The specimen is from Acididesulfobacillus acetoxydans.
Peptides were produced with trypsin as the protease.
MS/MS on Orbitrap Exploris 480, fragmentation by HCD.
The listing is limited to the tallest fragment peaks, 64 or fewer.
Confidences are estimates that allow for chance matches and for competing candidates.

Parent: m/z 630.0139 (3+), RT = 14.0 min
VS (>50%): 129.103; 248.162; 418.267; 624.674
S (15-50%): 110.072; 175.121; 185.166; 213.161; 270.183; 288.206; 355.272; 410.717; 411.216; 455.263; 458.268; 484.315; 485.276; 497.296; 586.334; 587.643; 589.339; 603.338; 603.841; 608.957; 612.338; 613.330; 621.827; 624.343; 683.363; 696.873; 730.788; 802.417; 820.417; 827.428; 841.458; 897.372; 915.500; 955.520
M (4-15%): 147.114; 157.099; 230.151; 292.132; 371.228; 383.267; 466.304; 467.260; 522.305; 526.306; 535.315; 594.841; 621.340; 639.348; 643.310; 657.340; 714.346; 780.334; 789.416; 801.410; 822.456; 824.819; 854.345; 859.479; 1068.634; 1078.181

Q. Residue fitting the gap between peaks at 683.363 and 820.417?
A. The gap equals 137.054 and corresponds to histidine (H), which has a residue mass of 137.059.

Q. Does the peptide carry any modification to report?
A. Yes. The peptide carries the following: acetylation on the N-terminus.

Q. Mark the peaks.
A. 147.114 is y1, 497.296 is y4, 683.363 is y6, 820.417 is y7, 410.717 is y7²⁺, 467.260 is y8²⁺, 643.310 is b5, 714.346 is b6, 827.428 is b7, 955.520 is b8, 603.338 is b10²⁺, 129.103 is y1-H2O, 802.417 is y7-H2O, 915.500 is y8-H2O, 522.305 is y9-H2O²⁺, 526.306 is b9-NH3²⁺, 624.343 is p-NH3³⁺, 355.272 is internal LKL, 110.072 is imm. H, 411.216 is y7²⁺ iso1, 624.674 is p-NH3³⁺ iso1

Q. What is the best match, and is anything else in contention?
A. [Acetyl]-SLREDALKLHADHRGK
Estimated probability: 0.99

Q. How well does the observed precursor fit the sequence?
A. With a calculated m/z of 630.0098, the error comes to +6.5 ppm.

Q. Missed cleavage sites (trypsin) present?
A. The missed-cleavage count is 3, with no cut after R3, K8 and R14.

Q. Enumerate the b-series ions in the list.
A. b5, b6, b7, b8 and b10.

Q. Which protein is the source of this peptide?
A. Malate dehydrogenase (Oxaloacetate-decarboxylating) (DEACI_2825, A0A8S0XCG2), residues 2 to 17.